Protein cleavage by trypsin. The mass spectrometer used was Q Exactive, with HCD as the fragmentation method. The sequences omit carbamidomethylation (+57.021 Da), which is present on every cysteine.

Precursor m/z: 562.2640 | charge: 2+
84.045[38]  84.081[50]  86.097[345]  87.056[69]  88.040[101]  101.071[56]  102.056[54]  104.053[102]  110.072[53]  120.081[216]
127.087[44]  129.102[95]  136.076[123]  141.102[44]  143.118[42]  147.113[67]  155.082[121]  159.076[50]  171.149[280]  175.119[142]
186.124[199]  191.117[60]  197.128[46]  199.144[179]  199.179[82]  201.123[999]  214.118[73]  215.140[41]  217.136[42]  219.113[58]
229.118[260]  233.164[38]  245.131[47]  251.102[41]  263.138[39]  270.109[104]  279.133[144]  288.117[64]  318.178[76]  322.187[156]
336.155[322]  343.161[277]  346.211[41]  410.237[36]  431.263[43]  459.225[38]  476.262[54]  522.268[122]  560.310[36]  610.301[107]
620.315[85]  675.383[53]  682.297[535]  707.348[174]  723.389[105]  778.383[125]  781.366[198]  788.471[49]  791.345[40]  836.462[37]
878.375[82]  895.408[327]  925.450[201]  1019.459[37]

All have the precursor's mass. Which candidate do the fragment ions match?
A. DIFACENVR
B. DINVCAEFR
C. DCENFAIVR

B
Matched b and y ion counts: 3 for A, 8 for B and 1 for C.

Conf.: 99%
Annotation: Imm-E-H2O at 84.045; Imm-L/I at 86.097; Imm-N at 87.056; a1 at 88.040; Imm-E at 102.056; Imm-F at 120.081; y1 at 175.119; NV-CO internal at 186.124; a2 at 201.123; NV internal at 214.118; b2 at 229.118; y2 at 322.187; b3 at 343.161; y4 at 522.268; y5 at 682.297; y6 at 781.366; y7-NH3 at 878.375; y7 at 895.408
Probable second peptide in the scan: VVFASGSPFGR/2 at m/z 562.30, with b2 at 199.144; b3 at 346.211; y4 at 476.262; y6 at 620.315; y7 at 707.348; y8 at 778.383; y9 at 925.450